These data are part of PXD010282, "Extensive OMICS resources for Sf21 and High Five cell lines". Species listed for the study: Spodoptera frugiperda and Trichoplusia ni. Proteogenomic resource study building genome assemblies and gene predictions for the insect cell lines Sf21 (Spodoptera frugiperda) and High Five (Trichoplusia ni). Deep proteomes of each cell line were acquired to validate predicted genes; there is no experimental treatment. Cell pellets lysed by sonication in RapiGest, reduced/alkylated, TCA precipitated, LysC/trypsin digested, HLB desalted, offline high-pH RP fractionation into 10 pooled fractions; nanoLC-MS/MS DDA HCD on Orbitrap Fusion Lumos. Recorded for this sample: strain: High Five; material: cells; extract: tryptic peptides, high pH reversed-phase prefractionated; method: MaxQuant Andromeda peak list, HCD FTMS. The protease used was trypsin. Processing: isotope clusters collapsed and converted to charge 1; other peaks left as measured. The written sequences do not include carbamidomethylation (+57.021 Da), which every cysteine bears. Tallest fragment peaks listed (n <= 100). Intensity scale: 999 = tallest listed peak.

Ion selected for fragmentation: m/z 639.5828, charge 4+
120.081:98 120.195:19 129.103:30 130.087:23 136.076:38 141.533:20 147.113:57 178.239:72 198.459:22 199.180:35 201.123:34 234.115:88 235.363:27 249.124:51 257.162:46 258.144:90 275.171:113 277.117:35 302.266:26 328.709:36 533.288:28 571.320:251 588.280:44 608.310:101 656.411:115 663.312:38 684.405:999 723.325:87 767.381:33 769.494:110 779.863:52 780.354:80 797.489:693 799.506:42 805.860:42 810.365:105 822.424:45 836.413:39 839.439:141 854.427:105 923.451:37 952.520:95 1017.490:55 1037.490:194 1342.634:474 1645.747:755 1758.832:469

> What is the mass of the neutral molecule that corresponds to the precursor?
Result 2554.302 Da; calc: (m/z − 1.00728) × 4.

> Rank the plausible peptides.
VRESVLIISTDPAHNISDAFDQK, probability 99%

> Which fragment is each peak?
120.081 -> b2-NH3++ | 129.103 -> y1-H2O | 130.087 -> y1-NH3 | 147.113 -> y1 | 201.123 -> internal-IS | 257.162 -> y2-H2O | 258.144 -> y2-NH3 | 275.171 -> y2 | 571.320 -> b5 | 608.310 -> y5 | 656.411 -> a6 | 663.312 -> y12-NH3++ | 684.405 -> b6 | 723.325 -> y6 | 767.381 -> y21+++ | 769.494 -> a7 | 779.863 -> y14++ | 797.489 -> b7 | 810.365 -> y7 | 923.451 -> y8 | 1037.490 -> y9 | 1342.634 -> y12 | 1645.747 -> y15 | 1758.832 -> y16

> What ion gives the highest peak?
Peak m/z 684.405 -> b6: the first 6 residues (VRESVL), charge 1+.

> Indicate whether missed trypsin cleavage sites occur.
Total missed: 1 (after R2).

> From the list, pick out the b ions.
b5, b6 and b7.

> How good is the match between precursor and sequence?
We calculate m/z 639.5830, so the error is -0.2 ppm.